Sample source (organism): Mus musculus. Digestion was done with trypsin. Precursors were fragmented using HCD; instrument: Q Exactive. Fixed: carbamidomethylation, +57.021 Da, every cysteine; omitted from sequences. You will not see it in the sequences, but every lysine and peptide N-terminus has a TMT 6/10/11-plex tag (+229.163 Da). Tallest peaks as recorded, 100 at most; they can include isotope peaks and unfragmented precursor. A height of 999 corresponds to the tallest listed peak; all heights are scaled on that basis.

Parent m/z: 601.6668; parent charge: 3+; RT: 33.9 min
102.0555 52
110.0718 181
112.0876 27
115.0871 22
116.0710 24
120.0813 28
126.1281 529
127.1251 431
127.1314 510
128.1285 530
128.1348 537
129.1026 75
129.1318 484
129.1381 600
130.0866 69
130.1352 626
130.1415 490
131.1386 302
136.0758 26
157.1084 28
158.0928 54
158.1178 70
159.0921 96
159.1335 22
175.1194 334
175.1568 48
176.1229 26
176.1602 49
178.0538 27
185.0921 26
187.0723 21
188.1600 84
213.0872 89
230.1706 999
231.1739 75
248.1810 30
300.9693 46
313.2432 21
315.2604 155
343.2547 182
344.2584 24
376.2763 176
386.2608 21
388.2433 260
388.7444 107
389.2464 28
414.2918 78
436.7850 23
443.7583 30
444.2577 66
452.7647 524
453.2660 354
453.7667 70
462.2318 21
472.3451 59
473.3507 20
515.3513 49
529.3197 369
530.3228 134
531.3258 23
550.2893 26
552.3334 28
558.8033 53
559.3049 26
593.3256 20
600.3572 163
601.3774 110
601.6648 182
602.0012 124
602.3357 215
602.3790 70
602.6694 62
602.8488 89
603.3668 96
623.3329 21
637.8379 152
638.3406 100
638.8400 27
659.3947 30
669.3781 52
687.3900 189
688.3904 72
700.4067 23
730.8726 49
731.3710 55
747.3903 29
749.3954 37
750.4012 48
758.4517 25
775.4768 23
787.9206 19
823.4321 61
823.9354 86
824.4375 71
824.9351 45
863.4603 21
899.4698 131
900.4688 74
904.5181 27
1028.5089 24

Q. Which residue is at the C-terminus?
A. The residue is arginine (R).

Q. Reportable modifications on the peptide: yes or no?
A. Nope.

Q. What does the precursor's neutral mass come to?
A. 1801.979 Da. Working: subtract the proton mass 1.00728 from the m/z, then multiply by 3.

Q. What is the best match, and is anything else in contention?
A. IADASPDEGWKR (very strong, 99%)

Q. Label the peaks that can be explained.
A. 175.12 is y1 +R, 775.48 is y4 +GWK, 388.24 is y4^2, 904.52 is y5 +E, 452.76 is y5^2, 558.80 is y7^2 +PD, 637.84 is y9^2 +AS, 730.87 is y11^2 +AD, 343.25 is b1 +I, 414.29 is b2 +A, 529.32 is b3 +D, 687.39 is b5 +AS, 899.47 is b7 +PD, 1028.51 is b8 +E, 157.11 is y1-H2O, 158.09 is y1-NH3, 515.35 is y2-NH3, 758.45 is y4-NH3, 443.76 is y5-H2O^2, 550.29 is y7-NH3^2, 669.38 is b5-H2O, 315.26 is a1, 659.39 is a5, 601.66 is prec^3, 185.09 is int(SP), 187.07 is int(AD), 213.09 is int(PD), 102.06 is imm E, 112.09 is imm R-NH3, 159.09 is imm W, 230.17 is whole tag, 126.13 is reporter, 127.13 is reporter, 127.13 is reporter, 128.13 is reporter, 128.13 is reporter, 129.13 is reporter, 129.14 is reporter, 130.14 is reporter, 130.14 is reporter, 131.14 is reporter, 176.12 is y1 iso1, 231.17 is whole tag iso1, 344.26 is b1 iso1, 388.74 is y4^2 iso1, 389.25 is y4^2 iso2, 453.27 is y5^2 iso1, 453.77 is y5^2 iso2, 530.32 is b3 iso1, 531.33 is b3 iso2, 559.30 is y7^2 iso1, 602.00 is prec^3 iso1, 602.34 is prec^3 iso2, 602.67 is prec^3 iso3, 638.34 is y9^2 iso1, 638.84 is y9^2 iso2, 688.39 is b5 iso1, 731.37 is y11^2 iso1, 900.47 is b7 iso1